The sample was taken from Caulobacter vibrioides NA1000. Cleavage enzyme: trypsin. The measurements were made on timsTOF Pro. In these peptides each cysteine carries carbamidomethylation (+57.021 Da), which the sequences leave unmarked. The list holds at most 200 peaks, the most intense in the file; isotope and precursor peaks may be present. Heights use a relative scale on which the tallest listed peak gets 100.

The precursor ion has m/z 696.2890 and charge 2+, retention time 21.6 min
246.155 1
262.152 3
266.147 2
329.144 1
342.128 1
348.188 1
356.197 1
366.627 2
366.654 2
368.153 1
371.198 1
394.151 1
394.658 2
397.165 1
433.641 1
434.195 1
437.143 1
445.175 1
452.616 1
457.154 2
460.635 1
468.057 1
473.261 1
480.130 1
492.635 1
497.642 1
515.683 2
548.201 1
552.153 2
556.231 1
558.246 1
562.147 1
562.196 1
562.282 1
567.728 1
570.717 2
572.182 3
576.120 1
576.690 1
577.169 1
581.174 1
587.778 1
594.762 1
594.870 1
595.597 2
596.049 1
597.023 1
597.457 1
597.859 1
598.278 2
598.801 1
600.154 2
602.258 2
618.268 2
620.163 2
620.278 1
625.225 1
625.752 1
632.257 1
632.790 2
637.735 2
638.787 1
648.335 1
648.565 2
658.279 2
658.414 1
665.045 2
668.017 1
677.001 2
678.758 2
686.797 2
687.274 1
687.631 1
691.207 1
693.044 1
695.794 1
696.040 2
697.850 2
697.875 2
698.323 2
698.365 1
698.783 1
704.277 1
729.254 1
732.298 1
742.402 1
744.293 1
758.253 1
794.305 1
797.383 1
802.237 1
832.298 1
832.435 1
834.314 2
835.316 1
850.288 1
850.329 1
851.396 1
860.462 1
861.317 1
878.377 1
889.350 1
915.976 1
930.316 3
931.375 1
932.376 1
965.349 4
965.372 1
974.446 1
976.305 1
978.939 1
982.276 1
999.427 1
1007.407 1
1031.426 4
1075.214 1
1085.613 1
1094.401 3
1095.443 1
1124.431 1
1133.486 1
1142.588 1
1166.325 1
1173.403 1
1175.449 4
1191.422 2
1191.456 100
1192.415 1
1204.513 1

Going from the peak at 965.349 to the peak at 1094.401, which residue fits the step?
Observed 129.052, residue mass 129.043, matched to glutamate (E).

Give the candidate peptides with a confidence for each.
TVPEDDDWGDSR
Est. probability: 99%

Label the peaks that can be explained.
y2 at 262.152, y4 at 434.195, y5 at 620.278, y6(2+) at 368.153, y7 at 850.329, y8 at 965.349, y9 at 1094.401, y10 at 1191.456, y5-18 at 602.258, precursor-18(2+) at 687.274, internal PED at 342.128, internal PEDD at 457.154, internal PEDDD at 572.182

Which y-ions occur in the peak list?
y2, y4, y5, y6, y7, y8, y9 and y10.